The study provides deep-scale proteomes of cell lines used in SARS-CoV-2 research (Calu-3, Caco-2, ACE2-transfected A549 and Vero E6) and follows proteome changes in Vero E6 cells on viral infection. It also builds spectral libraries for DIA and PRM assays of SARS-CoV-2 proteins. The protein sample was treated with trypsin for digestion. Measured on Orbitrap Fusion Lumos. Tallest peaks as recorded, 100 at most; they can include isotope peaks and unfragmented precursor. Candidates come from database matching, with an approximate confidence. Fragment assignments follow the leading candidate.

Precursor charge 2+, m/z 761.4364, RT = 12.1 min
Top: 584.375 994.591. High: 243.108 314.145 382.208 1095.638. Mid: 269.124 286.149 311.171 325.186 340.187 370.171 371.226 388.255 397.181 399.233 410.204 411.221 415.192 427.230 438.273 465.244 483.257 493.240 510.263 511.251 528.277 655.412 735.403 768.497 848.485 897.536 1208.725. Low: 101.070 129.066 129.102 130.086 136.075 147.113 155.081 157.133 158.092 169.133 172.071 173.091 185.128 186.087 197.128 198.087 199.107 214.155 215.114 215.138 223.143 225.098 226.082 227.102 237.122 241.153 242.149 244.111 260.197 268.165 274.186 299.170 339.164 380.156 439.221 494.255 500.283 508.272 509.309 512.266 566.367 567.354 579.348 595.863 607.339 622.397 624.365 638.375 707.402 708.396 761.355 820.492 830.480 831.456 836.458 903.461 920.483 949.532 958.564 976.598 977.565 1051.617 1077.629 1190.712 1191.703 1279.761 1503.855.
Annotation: 101.070 = a2, 129.066 = b2, 129.102 = y1-H2O, 130.086 = y1-NH3, 147.113 = y1, 157.133 = int AL-CO, 158.092 = int NA-CO, 169.133 = int PV-CO, 172.071 = int GN, 185.128 = int AL, 186.087 = int NA, 197.128 = int PV, 199.107 = int TP, 214.155 = int QI-CO, 215.114 = a3, 215.138 = int LT, 225.098 = b3-H2O, 226.082 = b3-NH3, 227.102 = int PE, 242.149 = int QI, 243.108 = b3, 244.111 = b3+i, 260.197 = y2, 268.165 = int APV, 286.149 = a4, 299.170 = int NAL, 314.145 = b4, 325.186 = int PVQ, 340.187 = int PEL, 371.226 = y3-NH3, 388.255 = y3, 399.233 = a5, 410.204 = b5-NH3, 411.221 = int PELA, 427.230 = b5, 438.273 = int PVQI, 500.283 = a6, 510.263 = b6-H2O, 511.251 = b6-NH3, 528.277 = b6, 567.354 = y5-NH3, 584.375 = y5, 595.863 = y11-H2O^2, 655.412 = y6, 768.497 = y7, 897.536 = y8, 920.483 = b10-H2O, 977.565 = y9-NH3, 994.591 = y9, 1077.629 = y10-H2O, 1095.638 = y10, 1190.712 = y11-H2O, 1191.703 = y11-NH3, 1208.725 = y11, 1279.761 = y12
Possible sequences:
#1 AGNALTPELAPVQIK	confident
Cleavages seen: 12 of 14
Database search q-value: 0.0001